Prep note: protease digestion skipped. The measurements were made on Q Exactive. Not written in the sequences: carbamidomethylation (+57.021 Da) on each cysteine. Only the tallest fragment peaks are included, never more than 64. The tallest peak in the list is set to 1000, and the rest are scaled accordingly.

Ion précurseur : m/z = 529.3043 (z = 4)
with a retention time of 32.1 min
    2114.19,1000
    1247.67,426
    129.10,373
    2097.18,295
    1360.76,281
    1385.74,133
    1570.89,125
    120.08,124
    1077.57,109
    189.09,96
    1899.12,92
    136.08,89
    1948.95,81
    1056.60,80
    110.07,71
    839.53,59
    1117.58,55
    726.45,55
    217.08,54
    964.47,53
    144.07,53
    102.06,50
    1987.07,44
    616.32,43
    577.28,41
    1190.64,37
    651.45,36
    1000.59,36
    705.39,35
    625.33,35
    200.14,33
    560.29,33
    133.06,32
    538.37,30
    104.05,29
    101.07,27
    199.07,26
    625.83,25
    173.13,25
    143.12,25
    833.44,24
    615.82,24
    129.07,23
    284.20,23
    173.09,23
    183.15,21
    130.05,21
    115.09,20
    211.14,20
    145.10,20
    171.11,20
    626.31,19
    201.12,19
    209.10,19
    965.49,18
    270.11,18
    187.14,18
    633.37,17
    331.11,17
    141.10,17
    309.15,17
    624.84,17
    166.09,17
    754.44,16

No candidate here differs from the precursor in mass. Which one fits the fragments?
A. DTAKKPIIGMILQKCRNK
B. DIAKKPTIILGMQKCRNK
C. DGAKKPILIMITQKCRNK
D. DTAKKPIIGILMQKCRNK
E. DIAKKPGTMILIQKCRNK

Choose D, DTAKKPIIGILMQKCRNK. Match counts for b and y ions: 10 for A, 7 for B, 3 for C, 12 for D and 3 for E.

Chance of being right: 0.99
Peaks accounted for: 577.28 [y4], 705.39 [y5], 833.44 [y6], 964.47 [y7], 1077.57 [y8], 1190.64 [y9], 1247.67 [y10], 1360.76 [y11], 1570.89 [y13], 633.37 [y16(3+)], 217.08 [b2], 754.44 [b7], 129.10 [y1-H2O], 615.82 [y10-NH3(2+)], 199.07 [b2-H2O], 270.11 [b3-H2O], 189.09 [a2], 726.45 [a7], 2114.19 [prec], 284.20 [internal IIG], 101.07 [Q immonium], 104.05 [M immonium]